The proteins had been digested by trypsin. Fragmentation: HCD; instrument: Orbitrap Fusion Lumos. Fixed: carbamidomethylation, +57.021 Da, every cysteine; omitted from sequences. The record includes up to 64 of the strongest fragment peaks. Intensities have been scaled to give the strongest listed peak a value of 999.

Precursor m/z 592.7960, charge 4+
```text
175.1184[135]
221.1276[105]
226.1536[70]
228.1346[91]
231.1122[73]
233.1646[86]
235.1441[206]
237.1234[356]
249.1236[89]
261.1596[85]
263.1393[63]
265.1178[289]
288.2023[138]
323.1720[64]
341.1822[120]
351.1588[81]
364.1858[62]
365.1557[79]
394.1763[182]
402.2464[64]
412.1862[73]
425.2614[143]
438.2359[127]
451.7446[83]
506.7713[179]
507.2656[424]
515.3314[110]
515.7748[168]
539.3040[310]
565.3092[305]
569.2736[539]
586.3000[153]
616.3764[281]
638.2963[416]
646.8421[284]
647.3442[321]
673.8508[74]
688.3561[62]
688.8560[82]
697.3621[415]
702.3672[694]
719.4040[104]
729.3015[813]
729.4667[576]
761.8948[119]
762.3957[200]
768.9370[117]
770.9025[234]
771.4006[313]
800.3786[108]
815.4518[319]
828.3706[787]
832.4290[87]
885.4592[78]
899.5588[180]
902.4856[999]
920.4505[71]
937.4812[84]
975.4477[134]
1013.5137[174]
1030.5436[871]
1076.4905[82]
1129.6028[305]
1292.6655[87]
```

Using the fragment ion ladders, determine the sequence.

With m/z 592.7960 and charge 4+, the precursor has a neutral mass of 2367.155 Da.

For the y series, read from the C-terminus and start from water plus a proton (19.018):
y1 175.1184: +156.1006 = R
y2 288.2023: +113.0839 = L/I
y3 425.2614: +137.0591 = H
y4 539.3040: +114.0426 = N
y5 702.3672: +163.0632 = Y
y6 815.4518: +113.0846 = L/I
y7 902.4856: +87.0338 = S
y8 1030.5436: +128.0580 = Q
y9 1129.6028: +99.0592 = V
y10 1292.6655: +163.0627 = Y
MH+ exceeds the last y ion by 1075.50, corresponding to a stretch of undetermined residues

We read the b series from the N-terminus, starting from a proton (1.007):
b2 226.1536: +225.1463 = perhaps K + P (order unknown)
b3 341.1822: +115.0286 = D
b4 438.2359: +97.0537 = P
b5 569.2736: +131.0377 = M
b6 729.3015: +160.0279 = C(+57.02)
b7 828.3706: +99.0691 = V
b8 975.4477: +147.0771 = F
b9 1076.4905: +101.0428 = T

Together the steps give (225.1463 Da)DPMCVFTYVQSLYNHLR, with each open stretch written as its mass. L = Leu or Ile.

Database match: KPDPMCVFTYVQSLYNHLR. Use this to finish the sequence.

Gap 225.1463 -> KP (225.148)
Calculated mass 2367.150 Da; observed 2367.155 Da.

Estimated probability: 99%
Fragment assignments: y1 = 175.1184 | int. FT-28 = 221.1276 | b2 = 226.1536 | int. VQ = 228.1346 | int. FT-18 = 231.1122 | int. YV-28 = 235.1441 | int. TY-28 = 237.1234 | int. FT = 249.1236 | int. YV = 263.1393 | int. TY = 265.1178 | y2 = 288.2023 | b3-18 = 323.1720 | b3 = 341.1822 | int. TYV = 364.1858 | b6^2 = 365.1557 | int. FTY-18 = 394.1763 | int. FTY = 412.1862 | y3 = 425.2614 | b4 = 438.2359 | y7^2 = 451.7446 | y8-18^2 = 506.7713 | y8-17^2 = 507.2656 | y8^2 = 515.7748 | y4 = 539.3040 | y9^2 = 565.3092 | b5 = 569.2736 | y10^2 = 646.8421 | y10^2 13C = 647.3442 | y11-18^2 = 688.3561 | y11-17^2 = 688.8560 | y11^2 = 697.3621 | y5 = 702.3672 | b6 = 729.3015 | y12-18^2 = 761.8948 | y12-18^2 13C = 762.3957 | y12^2 = 770.9025 | y12^2 13C = 771.4006 | a7 = 800.3786 | y6 = 815.4518 | b7 = 828.3706 | y7-17 = 885.4592 | y7 = 902.4856 | b8 = 975.4477 | y8-17 = 1013.5137 | y8 = 1030.5436 | b9 = 1076.4905 | y9 = 1129.6028 | y10 = 1292.6655